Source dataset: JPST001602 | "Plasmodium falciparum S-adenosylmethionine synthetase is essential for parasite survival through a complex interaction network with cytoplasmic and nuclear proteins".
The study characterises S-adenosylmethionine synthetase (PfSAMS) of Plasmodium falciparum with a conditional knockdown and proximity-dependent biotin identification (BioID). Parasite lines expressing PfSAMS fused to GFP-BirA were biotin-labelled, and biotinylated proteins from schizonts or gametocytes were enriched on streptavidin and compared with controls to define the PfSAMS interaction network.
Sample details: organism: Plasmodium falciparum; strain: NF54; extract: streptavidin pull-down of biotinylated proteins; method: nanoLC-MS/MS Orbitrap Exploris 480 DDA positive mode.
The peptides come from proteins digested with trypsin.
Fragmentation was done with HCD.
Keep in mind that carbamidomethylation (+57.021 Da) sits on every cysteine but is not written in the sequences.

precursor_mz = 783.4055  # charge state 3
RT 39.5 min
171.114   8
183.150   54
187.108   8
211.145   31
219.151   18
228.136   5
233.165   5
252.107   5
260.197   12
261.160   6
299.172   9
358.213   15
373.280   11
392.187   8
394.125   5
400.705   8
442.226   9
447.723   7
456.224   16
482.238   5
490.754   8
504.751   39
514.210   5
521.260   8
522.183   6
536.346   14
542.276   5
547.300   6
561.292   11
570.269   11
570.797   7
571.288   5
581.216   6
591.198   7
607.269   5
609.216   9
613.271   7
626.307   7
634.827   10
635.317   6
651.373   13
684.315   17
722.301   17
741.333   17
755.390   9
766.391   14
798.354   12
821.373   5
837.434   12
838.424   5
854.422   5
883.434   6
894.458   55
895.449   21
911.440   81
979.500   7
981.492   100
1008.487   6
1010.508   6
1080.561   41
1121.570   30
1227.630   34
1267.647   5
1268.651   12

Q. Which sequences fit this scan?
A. GIDFHNVQPLFVSGADDYLIK, high

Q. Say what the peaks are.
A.
y2	260.197
y3	373.280
y4	536.346
y5	651.373
y6	766.391
y7	837.434
y8	894.458
y9	981.492
y10	1080.561
y11	1227.630
b2	171.114
b5	570.269
b6	684.315
b8	911.440
b8++	456.224
b9	1008.487
b9++	504.751
b10	1121.570
b10++	561.292
b11	1268.651
b11++	634.827
y9-H2O++	482.238
b11-NH3++	626.307
a5	542.276
PL-CO internal	183.150
VS internal	187.108
PL internal	211.145
VQ internal	228.136
LF-CO internal	233.165
LF internal	261.160
PLF internal	358.213
DDY internal	394.125
DFHN internal	514.210

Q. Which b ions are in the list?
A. b2, b5, b6, b8, b9, b10 and b11.